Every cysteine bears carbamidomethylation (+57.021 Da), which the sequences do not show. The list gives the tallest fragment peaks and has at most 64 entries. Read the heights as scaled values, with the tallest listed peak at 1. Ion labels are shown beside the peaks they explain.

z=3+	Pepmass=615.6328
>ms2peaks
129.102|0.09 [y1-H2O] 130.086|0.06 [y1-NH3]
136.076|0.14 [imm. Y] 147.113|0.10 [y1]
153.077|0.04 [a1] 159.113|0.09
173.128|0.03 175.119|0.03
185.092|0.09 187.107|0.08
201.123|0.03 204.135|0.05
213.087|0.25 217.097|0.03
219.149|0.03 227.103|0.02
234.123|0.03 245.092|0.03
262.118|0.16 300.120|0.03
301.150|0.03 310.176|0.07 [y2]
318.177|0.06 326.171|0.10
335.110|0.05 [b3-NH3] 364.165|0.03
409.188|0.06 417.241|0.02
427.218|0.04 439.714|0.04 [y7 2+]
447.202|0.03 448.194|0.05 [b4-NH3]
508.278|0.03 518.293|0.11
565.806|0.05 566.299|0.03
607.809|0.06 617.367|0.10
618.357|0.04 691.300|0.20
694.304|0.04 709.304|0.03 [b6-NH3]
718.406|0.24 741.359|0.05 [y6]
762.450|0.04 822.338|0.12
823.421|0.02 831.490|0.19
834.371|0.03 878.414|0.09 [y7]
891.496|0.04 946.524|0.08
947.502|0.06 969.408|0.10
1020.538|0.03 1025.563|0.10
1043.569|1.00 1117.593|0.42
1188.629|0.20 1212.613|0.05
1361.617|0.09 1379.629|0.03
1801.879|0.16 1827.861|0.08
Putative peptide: [Carbamyl]-HGNLFNIQHCGTIYK
Confidence: tentative
Precursor neutral mass: 1843.877 Da

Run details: Derived from Nematostella vectensis. Enzymatic digestion was performed using trypsin. Run on Q Exactive. Peaks come from MaxQuant's processed lists, in which most multiply charged fragments are given as 1+.